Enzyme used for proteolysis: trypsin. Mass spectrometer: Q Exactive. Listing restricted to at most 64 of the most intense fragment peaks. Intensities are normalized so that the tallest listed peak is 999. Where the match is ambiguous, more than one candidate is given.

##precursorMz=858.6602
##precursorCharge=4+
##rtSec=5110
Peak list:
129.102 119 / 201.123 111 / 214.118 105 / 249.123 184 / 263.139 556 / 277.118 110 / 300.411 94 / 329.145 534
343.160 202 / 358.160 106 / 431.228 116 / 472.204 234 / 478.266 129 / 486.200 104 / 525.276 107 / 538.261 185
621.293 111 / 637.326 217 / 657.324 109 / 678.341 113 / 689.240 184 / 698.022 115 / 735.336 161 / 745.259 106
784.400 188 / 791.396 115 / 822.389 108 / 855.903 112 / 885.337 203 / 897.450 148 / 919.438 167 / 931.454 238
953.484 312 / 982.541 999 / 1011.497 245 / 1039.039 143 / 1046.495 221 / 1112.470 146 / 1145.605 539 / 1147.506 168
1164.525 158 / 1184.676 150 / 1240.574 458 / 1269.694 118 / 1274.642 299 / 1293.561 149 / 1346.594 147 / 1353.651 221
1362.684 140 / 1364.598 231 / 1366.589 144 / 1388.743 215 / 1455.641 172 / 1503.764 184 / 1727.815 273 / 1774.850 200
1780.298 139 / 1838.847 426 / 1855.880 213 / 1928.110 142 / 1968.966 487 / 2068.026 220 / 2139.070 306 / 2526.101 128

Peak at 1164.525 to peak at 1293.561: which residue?
The interval measures 129.036 and matches glutamate (E), residue mass 129.043.

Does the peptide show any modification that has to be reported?
Yes. On the peptide: oxidation on M16.

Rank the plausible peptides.
EFSLKPMDSEEAVLQM[Oxidation]NLLGHDFFVFTDR
Estimated confidence: 0.99
Other possibilities: nothing close

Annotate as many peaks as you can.
* 249.12 = a2
* 277.12 = b2
* 538.26 = y4
* 637.33 = y5
* 689.24 = int(PMDSEE)
* 784.40 = y6
* 855.90 = y14-NH3^2
* 919.44 = y15-H2O^2
* 931.45 = y7
* 1046.50 = y8
* 1147.51 = b10-NH3
* 1164.53 = b10
* 1240.57 = y10
* 1293.56 = b11
* 1346.59 = b12-H2O
* 1353.65 = y11
* 1364.60 = b12
* 1727.82 = y14
* 1838.85 = y15-NH3
* 1855.88 = y15
* 1968.97 = y16
* 2068.03 = y17
* 2139.07 = y18

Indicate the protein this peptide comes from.
Ribosome hibernation promotion factor (hpf, Q99VM3), residues 138 to 166.